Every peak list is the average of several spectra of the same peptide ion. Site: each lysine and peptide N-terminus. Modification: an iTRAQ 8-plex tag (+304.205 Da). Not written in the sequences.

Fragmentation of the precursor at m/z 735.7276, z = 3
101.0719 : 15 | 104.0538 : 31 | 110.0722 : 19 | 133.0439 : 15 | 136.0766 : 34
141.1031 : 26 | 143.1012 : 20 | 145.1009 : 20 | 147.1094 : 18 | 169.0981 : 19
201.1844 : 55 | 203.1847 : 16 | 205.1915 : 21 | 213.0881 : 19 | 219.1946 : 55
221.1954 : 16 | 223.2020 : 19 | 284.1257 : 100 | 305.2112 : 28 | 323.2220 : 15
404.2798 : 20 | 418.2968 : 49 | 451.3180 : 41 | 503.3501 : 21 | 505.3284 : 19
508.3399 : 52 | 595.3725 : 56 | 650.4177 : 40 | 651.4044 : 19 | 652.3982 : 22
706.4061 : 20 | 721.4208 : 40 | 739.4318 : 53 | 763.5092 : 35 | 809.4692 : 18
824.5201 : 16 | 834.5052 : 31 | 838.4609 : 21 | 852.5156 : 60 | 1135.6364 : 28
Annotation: [(101.0719, "immonium Q"), (104.0538, "immonium M"), (141.1031, "PA-CO internal"), (169.0981, "PA internal"), (284.1257, "PAD internal"), (305.2112, "cleaved tag"), (418.2968, "b1"), (451.3180, "y1"), (505.3284, "b2"), (508.3399, "y2"), (595.3725, "y3"), (652.3982, "b3"), (706.4061, "y4-NH3"), (721.4208, "b4-H2O"), (739.4318, "b4"), (824.5201, "a5"), (834.5052, "b5-H2O"), (838.4609, "y5"), (852.5156, "b5"), (1135.6364, "b8")]
Plausible peptides:
- LSFSLPADMTDQSGK 99%
Modifications: only the fixed ones | Theoretical neutral mass: 2204.1608 Da | From protein: Inner membrane lipoprotein DcrB (dcrB, P0AEE1) | Location: 50-64

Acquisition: The sample comes from Escherichia coli. Tandem mass spectra were obtained by HCD.